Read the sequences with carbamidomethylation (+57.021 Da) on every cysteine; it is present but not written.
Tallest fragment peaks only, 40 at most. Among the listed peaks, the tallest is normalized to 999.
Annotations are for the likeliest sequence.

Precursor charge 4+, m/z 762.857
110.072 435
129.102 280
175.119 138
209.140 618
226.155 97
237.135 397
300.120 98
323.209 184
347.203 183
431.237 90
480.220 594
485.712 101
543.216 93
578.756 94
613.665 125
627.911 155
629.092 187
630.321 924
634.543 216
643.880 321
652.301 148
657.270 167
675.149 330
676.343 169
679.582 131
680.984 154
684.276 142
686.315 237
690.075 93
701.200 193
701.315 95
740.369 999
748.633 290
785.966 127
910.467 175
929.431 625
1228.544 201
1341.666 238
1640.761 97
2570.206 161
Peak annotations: y1 = 175.119, y3 = 347.203, y6 = 630.321, y9 = 929.431, y12 = 1228.544, b2 = 237.135, b5 = 480.220, a2 = 209.140, int PK = 226.155, int PSD = 300.120, int PPK = 323.209, int PKPSEH = 676.343, H immonium = 110.072
Rank 1: HVGADPPKPSEHSEHSKPSDPSDPADATR (90%)
PTMs: none
Elemental formula: C127H194N40O48
Calculated mass: 3047.3969 Da
Matched intensity: 46%
Backbone bonds with an ion: 7 of 28
Residues whose order the peaks leave open: H1-V2, G3-D5, P6-K17, P18-D20, P21-D23, P24-D26, A27-T28

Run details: Taxon: Trypanosoma brucei. Digestion was done with trypsin. Instrument = Q Exactive. The software merged each recognised isotope cluster into one peak at charge 1.